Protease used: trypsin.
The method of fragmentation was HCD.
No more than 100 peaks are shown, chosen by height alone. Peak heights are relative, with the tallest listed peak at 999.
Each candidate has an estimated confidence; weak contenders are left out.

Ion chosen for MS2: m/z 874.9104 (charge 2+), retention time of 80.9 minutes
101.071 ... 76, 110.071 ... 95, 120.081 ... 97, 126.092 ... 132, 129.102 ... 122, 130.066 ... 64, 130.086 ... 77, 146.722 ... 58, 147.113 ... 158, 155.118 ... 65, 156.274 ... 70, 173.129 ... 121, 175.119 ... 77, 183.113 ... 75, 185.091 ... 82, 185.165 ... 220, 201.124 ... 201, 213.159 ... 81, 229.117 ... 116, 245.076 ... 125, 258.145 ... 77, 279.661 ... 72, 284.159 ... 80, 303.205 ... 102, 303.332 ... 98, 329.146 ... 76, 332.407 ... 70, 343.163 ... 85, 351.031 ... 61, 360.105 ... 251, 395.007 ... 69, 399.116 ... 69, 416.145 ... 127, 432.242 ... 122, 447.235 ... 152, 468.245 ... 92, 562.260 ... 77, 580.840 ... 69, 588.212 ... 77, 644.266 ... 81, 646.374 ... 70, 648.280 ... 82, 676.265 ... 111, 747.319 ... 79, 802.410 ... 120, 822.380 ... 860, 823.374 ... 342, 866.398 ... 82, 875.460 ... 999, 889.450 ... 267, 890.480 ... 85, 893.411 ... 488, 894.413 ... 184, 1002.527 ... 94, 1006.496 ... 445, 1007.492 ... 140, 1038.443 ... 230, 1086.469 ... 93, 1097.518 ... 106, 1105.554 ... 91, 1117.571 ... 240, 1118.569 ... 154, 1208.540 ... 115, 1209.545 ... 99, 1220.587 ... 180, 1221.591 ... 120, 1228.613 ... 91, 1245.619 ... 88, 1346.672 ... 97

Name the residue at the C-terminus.
K = lysine.

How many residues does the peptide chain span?
15 residues in total.

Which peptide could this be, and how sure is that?
LDNGEDVLAPYDHYK
Posterior probability: 0.99

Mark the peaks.
147.11 (y1) | 447.24 (y3) | 562.26 (y4) | 822.38 (y6) | 893.41 (y7) | 1006.50 (y8) | 1105.55 (y9) | 1220.59 (y10) | 229.12 (b2) | 343.16 (b3) | 129.10 (y1-H2O) | 130.09 (y1-NH3) | 201.12 (a2) | 866.40 (precursor-NH3++) | 110.07 (imm H) | 894.41 (y7 M+1) | 1007.49 (y8 M+1) | 1221.59 (y10 M+1)